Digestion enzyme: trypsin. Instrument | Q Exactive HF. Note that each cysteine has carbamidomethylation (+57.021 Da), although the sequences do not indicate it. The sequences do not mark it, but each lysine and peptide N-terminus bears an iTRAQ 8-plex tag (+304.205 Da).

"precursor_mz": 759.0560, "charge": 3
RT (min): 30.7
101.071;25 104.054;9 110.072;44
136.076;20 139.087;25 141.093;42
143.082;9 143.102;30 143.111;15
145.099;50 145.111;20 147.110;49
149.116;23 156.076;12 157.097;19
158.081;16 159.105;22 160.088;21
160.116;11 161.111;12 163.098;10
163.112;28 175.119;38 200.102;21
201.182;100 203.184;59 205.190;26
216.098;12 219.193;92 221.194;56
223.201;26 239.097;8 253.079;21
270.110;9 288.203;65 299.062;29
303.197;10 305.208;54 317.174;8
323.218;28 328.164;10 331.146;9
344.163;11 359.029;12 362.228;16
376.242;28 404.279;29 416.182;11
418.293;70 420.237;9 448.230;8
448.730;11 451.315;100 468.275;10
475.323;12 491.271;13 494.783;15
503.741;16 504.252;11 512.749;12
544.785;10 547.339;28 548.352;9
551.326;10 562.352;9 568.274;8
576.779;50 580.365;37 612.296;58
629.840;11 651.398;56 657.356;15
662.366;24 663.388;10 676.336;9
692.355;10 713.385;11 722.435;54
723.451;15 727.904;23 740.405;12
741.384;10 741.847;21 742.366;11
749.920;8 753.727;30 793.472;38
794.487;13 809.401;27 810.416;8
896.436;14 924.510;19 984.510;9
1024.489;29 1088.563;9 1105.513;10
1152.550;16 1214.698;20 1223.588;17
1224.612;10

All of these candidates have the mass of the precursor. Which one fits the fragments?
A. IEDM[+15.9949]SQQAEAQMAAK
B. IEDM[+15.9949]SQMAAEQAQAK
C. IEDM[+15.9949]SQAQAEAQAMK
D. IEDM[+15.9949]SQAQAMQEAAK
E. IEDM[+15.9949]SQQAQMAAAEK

E

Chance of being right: 99%
What each peak is:
101.07	immonium Q
104.05	immonium M
328.16	internal QQA
331.15	internal AQM
418.29	b1
451.32	y1
547.34	b2
562.35	y2-H2O
580.37	y2
651.40	y3
662.37	b3
722.44	y4
793.47	y5
809.40	b4
896.44	b5
924.51	y6
1024.49	b6
1152.55	b7
1223.59	b8